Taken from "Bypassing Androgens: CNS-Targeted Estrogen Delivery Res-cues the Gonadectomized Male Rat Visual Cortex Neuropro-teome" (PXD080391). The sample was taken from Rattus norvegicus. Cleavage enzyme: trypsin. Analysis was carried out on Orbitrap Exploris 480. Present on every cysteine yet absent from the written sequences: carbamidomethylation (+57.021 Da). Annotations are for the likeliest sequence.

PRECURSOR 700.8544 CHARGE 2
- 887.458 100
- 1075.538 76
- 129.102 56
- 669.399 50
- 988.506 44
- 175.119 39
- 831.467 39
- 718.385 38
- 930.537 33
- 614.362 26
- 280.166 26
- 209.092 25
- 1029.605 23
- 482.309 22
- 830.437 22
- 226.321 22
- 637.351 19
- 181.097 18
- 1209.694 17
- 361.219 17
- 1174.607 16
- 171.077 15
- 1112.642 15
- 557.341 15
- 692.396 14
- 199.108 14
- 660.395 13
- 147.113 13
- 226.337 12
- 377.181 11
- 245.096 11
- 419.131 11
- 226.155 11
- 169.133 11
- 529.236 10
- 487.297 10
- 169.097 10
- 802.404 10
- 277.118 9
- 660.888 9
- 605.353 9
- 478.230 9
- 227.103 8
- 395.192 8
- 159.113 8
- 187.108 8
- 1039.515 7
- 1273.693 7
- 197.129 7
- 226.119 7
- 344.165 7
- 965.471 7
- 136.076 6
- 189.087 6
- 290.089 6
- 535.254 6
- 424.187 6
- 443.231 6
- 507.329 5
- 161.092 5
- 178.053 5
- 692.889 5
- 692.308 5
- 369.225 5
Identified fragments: 175.12 [y1 +R], 361.22 [y3 +SV], 557.34 [y5 +PV], 614.36 [y6 +G], 830.44 [y8 +ES], 887.46 [y9 +G], 988.51 [y10 +T], 1075.54 [y11 +S], 1174.61 [y12 +V], 227.10 [b2 +EP], 209.09 [b2-H2O], 395.19 [b4-H2O], 199.11 [a2]
Proposed sequence: EPVSTGESGPVSVR
Confidence: very high, 99%
Also possible: nothing close
Modifications: none
Calculated mass: 1399.6943 Da
Explained intensity: 37%
Bonds covered: 9 of 13
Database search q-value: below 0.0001
Protein match: G protein-regulated inducer of neurite outgrowth 1 (Gprin1, A0A8I6AJM0)
Organism: Rattus norvegicus
Measured neutral mass: 1399.694 Da
Residues the ladder does not order: E1-P2, E7-S8, P10-V11, S12-V13
Another precursor seems to contribute: KPM[Oxidation]VVLGSSALQR, 2+, precursor 701.40. Ions: 226.16 [b2], 487.30 [y4], 718.39 [y7], 831.47 [y8], 930.54 [y9], 1029.61 [y10], 1273.69 [y12]